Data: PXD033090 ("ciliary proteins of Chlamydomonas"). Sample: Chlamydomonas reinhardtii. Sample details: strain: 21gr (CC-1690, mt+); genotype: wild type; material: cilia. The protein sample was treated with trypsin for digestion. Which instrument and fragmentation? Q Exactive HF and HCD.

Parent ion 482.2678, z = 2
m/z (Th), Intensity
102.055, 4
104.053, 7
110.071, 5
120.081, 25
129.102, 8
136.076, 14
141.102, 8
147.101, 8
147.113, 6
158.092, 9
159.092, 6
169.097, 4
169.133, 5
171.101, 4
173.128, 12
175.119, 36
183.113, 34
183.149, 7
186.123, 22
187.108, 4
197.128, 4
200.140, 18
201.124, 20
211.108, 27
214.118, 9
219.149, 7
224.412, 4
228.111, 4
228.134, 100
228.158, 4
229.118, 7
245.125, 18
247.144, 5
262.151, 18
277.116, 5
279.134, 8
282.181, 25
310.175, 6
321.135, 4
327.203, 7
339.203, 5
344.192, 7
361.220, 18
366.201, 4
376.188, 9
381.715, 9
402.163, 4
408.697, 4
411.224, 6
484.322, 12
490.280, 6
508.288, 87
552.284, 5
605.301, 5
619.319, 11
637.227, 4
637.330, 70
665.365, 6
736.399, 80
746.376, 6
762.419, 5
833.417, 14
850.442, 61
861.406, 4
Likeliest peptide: INVEFVSR (firm, 99%)
Modifications: none
Formula: C43H70N12O13
Matched intensity: 74%
Cleavages seen: 7 of 7
Observed mass: 962.521 Da
Order not fixed by the main ion series: none
Fragment ions: {"102.055": "Imm-E", "120.081": "Imm-F", "158.092": "y1-NH3", "169.097": "internal VS-H2O", "175.119": "y1", "186.123": "internal NV-CO", "187.108": "internal VS", "200.140": "a2", "201.124": "internal VE-CO", "211.108": "b2-NH3", "214.118": "internal NV", "219.149": "internal FV-CO", "228.134": "b2", "229.118": "internal VE", "245.125": "y2-NH3", "247.144": "internal FV", "262.151": "y2", "277.116": "internal EF", "310.175": "b3-NH3", "327.203": "b3", "344.192": "y3-NH3", "361.220": "y3", "376.188": "internal VEF", "490.280": "y4-H2O", "508.288": "y4", "619.319": "y5-H2O", "637.330": "y5", "736.399": "y6", "833.417": "y7-NH3", "850.442": "y7"}